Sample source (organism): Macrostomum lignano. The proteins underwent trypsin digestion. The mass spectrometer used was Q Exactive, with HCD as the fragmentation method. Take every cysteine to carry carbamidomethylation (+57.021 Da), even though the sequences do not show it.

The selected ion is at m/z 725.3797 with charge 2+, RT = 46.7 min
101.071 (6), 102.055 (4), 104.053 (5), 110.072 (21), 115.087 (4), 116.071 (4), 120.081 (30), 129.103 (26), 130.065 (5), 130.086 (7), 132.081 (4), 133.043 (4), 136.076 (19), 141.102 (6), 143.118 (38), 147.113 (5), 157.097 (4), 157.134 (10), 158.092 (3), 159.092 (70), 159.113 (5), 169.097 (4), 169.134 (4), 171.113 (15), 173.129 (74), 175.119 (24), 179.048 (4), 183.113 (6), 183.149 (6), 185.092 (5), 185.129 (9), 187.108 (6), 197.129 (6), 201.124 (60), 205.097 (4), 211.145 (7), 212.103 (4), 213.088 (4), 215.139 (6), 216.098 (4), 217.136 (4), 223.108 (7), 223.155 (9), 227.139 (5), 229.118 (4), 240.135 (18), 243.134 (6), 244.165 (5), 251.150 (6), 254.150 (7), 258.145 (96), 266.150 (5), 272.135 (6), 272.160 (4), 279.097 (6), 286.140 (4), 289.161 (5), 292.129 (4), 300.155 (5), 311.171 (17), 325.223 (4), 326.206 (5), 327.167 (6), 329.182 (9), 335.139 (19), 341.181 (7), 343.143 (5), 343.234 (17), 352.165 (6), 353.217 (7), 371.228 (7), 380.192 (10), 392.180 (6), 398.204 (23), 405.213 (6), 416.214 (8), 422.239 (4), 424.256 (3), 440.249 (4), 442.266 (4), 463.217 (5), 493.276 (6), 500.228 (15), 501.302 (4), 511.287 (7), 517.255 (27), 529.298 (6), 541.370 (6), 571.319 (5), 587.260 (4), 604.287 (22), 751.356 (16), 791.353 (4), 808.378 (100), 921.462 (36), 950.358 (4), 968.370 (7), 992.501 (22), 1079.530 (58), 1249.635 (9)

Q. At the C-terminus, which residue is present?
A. Arginine, symbol R.

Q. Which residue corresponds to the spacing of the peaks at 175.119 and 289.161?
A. The interval measures 114.042 and matches asparagine (N), residue mass 114.043.

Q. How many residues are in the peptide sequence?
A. Residue count: 14.

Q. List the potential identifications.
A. {"SLGISAIGFSPMNR": "99%"}

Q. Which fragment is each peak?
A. y7 at 808.378, b3 at 258.145, a2 at 173.129, b2 at 201.124, y10 at 1079.530, LG-CO internal at 143.118, y8 at 921.462, imm(F) at 120.081, y4 at 517.255, y1 at 175.119, y5 at 604.287, y9 at 992.501, b3-H2O at 240.135, a4 at 343.234, y6 at 751.356, LG internal at 171.113, y4-NH3 at 500.228, AI-CO internal at 157.134, GISA internal at 329.182, y12 at 1249.635, AI internal at 185.129, ISA-H2O internal at 254.150, b6-H2O at 511.287, b4-H2O at 353.217, b4 at 371.228, IGFS internal at 405.213, b6 at 529.298, y2-NH3 at 272.135, b2-H2O at 183.113, PMN internal at 343.143, imm(M) at 104.053, SP internal at 185.092, y2 at 289.161, y5-NH3 at 587.260, SP-CO internal at 157.097, ISA internal at 272.160, GFS internal at 292.129, y7-NH3 at 791.353, a6 at 501.302, GF internal at 205.097, b5-H2O at 440.249, y1-NH3 at 158.092